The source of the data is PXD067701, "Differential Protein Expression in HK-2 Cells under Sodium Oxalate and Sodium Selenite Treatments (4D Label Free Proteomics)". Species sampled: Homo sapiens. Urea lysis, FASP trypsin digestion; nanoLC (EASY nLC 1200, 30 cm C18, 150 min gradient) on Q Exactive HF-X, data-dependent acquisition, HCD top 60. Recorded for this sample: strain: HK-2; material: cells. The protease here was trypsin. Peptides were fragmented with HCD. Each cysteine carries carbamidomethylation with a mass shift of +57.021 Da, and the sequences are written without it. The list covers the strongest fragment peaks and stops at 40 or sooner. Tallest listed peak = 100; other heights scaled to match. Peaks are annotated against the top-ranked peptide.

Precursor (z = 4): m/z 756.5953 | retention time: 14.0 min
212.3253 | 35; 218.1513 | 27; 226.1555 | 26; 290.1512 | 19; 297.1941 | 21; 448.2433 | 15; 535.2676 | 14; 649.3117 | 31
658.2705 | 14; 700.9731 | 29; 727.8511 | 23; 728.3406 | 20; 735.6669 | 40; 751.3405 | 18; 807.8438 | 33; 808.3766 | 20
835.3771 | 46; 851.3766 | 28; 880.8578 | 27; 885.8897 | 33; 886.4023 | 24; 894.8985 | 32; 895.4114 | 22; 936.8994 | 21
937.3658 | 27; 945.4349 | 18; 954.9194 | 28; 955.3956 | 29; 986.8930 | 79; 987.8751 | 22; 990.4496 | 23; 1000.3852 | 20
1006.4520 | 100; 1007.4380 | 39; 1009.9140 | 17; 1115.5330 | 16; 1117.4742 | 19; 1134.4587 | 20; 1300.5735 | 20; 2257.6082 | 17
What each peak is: y2 (218.1513) | y4 (448.2433) | y5 (535.2676) | y6 (649.3117) | b15^2 (727.8511) | b16^2 (807.8438) | y8 (835.3771) | b17^2 (851.3766) | b18-H2O^2 (885.8897) | b18^2 (894.8985) | b19-NH3^2 (936.8994) | y10 (1006.4520) | y11-NH3 (1117.4742) | b13 (1300.5735)
Candidate peptides: {"KSPCAGSTSLSHSPGCSSTQGNGENSTEAK": "90%"}
Mods: only the fixed ones
Calculated monoisotopic mass: 3022.2993 Da
Precursor mass error: +17.5 ppm
Share of listed intensity explained: 40%
Bond coverage: 11 of 29
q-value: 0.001
From protein: Isoform 3 of Ligand-dependent corepressor (LCOR, Q96JN0-3)
Protein's organism: Homo sapiens
Measured neutral mass: 3022.352 Da